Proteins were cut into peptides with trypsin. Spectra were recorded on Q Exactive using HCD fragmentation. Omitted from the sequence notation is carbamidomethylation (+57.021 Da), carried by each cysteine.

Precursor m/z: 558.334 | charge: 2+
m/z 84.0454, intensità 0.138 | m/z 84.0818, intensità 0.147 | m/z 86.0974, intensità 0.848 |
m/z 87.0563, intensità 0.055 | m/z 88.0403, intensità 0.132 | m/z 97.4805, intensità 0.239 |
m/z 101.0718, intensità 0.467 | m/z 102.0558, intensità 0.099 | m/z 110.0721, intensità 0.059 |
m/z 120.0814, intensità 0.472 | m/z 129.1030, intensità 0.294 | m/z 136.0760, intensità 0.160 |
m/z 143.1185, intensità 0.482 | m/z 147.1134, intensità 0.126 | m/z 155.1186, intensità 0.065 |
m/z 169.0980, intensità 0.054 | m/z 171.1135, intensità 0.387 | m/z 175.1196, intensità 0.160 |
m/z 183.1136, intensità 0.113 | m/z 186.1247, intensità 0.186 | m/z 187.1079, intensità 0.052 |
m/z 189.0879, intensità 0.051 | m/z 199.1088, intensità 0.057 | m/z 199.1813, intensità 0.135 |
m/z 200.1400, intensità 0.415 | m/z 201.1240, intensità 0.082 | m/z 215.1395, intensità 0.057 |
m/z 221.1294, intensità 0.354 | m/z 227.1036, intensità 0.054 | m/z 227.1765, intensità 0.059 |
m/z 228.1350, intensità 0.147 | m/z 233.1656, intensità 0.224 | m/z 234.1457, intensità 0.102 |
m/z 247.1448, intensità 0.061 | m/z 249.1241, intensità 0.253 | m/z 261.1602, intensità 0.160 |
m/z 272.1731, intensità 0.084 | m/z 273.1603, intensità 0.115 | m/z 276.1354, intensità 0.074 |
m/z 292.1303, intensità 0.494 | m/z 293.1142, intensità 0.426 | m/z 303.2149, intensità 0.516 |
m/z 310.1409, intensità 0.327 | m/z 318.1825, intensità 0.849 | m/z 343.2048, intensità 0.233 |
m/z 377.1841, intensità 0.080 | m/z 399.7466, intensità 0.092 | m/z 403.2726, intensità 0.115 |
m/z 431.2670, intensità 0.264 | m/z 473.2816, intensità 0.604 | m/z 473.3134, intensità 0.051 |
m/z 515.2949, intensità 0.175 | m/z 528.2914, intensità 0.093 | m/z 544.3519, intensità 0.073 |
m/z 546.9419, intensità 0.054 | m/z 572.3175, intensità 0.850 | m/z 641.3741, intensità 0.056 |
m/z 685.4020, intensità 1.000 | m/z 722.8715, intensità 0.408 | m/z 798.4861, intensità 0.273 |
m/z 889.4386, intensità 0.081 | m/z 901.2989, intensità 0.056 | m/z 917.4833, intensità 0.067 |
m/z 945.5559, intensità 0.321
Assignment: AVFIIGPDKR, probability 99%
Mods: none
Elemental formula: C52H86N14O13
Calculated monoisotopic mass: 1114.6499 Da
Backbone bonds with an ion: 7 of 9
Neutral mass: 1114.653 Da
Order taken from the database: A1-V2, P7-D8
Peak labels:
y6 685.4020
y5 572.3175
b3 318.1825
imm L/I 86.0974
y8^2 473.2816
y2 303.2149
a2 143.1185
imm F 120.0814
b2 171.1135
y8 945.5559
y7 798.4861
b4 431.2670
y6^2 343.2048
internal-FI-CO 233.1656
y4 515.2949
y1 175.1196
internal-FI 261.1602
imm K-NH3 84.0818
internal-II-CO 199.1813
imm D 88.0403
a4 403.2726
y7^2 399.7466
b5 544.3519
internal-VF 247.1448
internal-II 227.1765
internal-VFII 473.3134